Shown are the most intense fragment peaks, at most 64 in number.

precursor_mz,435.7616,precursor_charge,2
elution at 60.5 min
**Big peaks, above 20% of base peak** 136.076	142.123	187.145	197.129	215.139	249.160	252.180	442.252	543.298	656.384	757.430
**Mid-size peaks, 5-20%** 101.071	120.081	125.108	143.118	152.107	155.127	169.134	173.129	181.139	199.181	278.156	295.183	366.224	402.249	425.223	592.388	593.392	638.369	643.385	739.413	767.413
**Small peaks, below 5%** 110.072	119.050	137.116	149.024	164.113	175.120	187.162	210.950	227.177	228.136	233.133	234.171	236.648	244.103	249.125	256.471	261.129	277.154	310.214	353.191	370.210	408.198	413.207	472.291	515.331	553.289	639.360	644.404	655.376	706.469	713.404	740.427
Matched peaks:
181.139 y1
295.183 y2
442.252 y3
543.298 y4
656.384 y5
757.430 y6
215.139 b2
164.113 y1-NH3
278.156 y2-NH3
425.223 y3-NH3
638.369 y5-H2O
639.360 y5-NH3
739.413 y6-H2O
370.210 y6-H2O++
197.129 b2-H2O
310.214 b3-H2O
187.145 a2
249.125 TF internal
120.081 imm(F)
Candidate: LTLTFNR[+6.0201]
Confidence: 99%
Other possibilities: none
PTMs: a heavy SILAC label on R7 | Theoretical neutral mass: 869.5066 Da | Mass error: +2.3 ppm | Matched intensity: 57% | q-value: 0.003 | Protein match: ATP synthase F(1) complex subunit gamma, mitochondrial (ATP5F1C, P36542) | Location: 271-277 | Organism: Homo sapiens | Measured neutral mass: 869.509 Da | Stretches of unproven order: none

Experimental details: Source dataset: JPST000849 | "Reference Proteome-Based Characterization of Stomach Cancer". The material is from Homo sapiens. Protein digestion was performed with trypsin. The spectra come from Q Exactive, and fragmentation was by HCD.